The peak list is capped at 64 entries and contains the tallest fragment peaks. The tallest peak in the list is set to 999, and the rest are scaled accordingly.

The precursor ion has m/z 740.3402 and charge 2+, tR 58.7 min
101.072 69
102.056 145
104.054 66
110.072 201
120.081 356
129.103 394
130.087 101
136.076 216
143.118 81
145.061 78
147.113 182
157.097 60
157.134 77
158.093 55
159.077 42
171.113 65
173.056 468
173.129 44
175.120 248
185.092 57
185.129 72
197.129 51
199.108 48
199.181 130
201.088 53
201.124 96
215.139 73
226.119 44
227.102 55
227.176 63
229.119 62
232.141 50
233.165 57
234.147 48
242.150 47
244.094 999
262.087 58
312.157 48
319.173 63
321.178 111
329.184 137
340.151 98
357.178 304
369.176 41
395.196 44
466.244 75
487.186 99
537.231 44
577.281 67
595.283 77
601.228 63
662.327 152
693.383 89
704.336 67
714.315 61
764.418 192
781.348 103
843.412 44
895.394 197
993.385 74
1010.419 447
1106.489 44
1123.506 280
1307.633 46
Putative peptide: [Carbamyl]-EALIDNGEEFSGR [very strong, 99%]
Modifications: carbamylation on the N-terminus; Formula: C61H94N18O25; Monoisotopic mass: 1478.6638 Da; Explained intensity: 59%; Protein match: Cytochrome P450 2C8 (CYP2C8, P10632); Protein positions: 85-97; Protein's organism: Homo sapiens
Fragment ions:
102.056	imm. E
120.081	imm. F
145.061	a1
157.134	int(AL-28)
158.093	y1-17
173.056	b1
175.120	y1
185.129	int(AL)
199.181	int(LI-28)
201.124	int(ID-28)
227.176	int(LI)
229.119	int(ID)
232.141	y2
244.094	b2
319.173	y3
329.184	a3
357.178	b3
466.244	y4
577.281	y5-18
595.283	y5
781.348	y7
895.394	y8
993.385	y9-17
1010.419	y9
1123.506	y10
1307.633	y12

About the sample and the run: Species: Homo sapiens. Recorded for this sample: material: liver tissue; method: LC-MS/MS, Q Exactive HF. The proteins had been digested by trypsin. For these spectra the fragmentation method was HCD.